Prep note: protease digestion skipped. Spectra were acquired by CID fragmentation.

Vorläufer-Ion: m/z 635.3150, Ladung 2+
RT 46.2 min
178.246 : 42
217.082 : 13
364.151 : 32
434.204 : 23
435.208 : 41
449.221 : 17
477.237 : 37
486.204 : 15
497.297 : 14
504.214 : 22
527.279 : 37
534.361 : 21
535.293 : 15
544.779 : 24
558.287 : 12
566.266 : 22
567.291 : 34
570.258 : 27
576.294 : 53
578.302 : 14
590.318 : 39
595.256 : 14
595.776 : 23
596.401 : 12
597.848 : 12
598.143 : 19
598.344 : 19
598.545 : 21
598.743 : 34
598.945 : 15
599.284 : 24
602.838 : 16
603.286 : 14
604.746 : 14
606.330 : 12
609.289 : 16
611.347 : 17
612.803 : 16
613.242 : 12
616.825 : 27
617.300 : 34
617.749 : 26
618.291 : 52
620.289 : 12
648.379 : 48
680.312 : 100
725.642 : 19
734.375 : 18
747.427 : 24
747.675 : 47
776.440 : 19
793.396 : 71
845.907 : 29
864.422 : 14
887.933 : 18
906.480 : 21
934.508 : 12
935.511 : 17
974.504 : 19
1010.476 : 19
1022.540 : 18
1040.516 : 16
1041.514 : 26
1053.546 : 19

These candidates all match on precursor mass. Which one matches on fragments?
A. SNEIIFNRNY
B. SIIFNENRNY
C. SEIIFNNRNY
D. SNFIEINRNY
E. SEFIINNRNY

The answer is SEFIINNRNY, option E.

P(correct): 0.99
Annotated peaks:
217.082: b2
364.151: b3
477.237: b4
527.279: y8²⁺
544.779: b9²⁺
566.266: y4
590.318: b5
680.312: y5
793.396: y6
906.480: y7
974.504: b8
1053.546: y8